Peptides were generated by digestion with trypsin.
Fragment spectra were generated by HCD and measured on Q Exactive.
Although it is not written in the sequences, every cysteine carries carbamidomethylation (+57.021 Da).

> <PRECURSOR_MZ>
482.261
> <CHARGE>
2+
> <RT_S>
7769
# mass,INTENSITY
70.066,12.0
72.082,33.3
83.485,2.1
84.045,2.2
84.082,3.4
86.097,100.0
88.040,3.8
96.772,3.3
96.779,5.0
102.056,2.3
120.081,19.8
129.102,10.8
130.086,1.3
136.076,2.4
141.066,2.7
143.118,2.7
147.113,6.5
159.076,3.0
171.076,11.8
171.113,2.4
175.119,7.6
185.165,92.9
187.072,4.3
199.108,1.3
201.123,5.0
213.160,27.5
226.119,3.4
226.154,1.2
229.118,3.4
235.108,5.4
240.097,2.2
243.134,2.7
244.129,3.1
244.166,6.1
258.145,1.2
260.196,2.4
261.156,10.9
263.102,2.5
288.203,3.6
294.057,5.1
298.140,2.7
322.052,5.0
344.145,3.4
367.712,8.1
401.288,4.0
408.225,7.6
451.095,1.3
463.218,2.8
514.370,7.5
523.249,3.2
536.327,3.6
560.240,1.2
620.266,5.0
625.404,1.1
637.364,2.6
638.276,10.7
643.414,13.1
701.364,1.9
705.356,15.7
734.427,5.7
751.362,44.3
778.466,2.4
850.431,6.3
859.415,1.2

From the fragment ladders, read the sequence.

Precursor (2+) at m/z 482.261: neutral mass 962.507 Da.

For the y series, read from the C-terminus and start from water plus a proton (19.018):
y1 147.113: +128.095 = K
y2 261.156: +114.043 = N
y3 408.225: +147.069 = F
y4 523.249: +115.024 = D
y5 638.276: +115.027 = possibly D
y6 751.362: +113.086 = L/I
y7 850.431: +99.069 = V
The last y ion falls 113.08 short of MH+, which corresponds to L/I

These singly charged ions give only part of the sequence: LVL[gap 115.027]DFNK. L stands for leucine or isoleucine, which have the same mass.

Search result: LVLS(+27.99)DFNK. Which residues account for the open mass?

The gap of 115.027 is S(+27.99), calculated 115.027.
Whole peptide: calculated 962.507 Da, measured 962.507.

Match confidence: highly likely
Peak identities:
imm(L/I): 86.097
a2: 185.165
y6: 751.362
imm(V): 72.082
b2: 213.160
imm(F): 120.081
y2: 261.156
y1-H2O: 129.102
y5: 638.276
y3: 408.225
y1: 147.113
y7: 850.431
internal DF-CO: 235.108
y5-H2O: 620.266
internal LS(+27.99)-CO: 201.123
imm(D): 88.040
internal LS(+27.99): 229.118
internal LS(+27.99)D: 344.145
imm(K-NH3): 84.082
y4: 523.249
y2-NH3: 244.129
internal DF: 263.102
y1-NH3: 130.086